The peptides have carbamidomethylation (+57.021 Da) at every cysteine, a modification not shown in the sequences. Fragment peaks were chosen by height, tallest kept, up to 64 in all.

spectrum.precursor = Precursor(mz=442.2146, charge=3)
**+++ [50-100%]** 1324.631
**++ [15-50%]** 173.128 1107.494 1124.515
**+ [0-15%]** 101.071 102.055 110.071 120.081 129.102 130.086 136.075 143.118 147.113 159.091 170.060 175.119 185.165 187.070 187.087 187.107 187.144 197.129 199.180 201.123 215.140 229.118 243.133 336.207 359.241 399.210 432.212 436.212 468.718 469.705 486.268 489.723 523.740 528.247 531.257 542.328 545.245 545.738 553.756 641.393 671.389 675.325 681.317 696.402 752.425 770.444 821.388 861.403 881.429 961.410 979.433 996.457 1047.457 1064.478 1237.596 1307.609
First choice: SIQDAYIHAIR with a calcium ion in place of two protons (+37.947 Da); the site is not settled
P(correct): 0.90
Precursor neutral mass: 1323.622 Da
Annotation:
1324.631: p
1124.515: y9
173.128: a2
1107.494: y9-NH3
553.756: y9-H2O 2+
996.457: y8
1237.596: y10
175.119: y1
201.123: b2
436.212: p-H2O 3+
979.433: y8-NH3
101.071: imm. Q
359.241: y3
136.075: imm. Y
489.723: y8-H2O 2+
110.071: imm. H

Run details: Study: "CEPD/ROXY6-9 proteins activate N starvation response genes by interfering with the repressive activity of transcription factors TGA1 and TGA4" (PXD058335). Derived from Arabidopsis thaliana. Recorded for this sample: strain: Col-0; material: root; treatment: biotin 150 µM, 1 h; extract: streptavidin pull-down of biotinylated proteins. Protease for the digest: trypsin. The peptides were measured on Q Exactive HF. These are deconvoluted peaks, so an ion of higher charge, the precursor included, can appear at its 1+ m/z.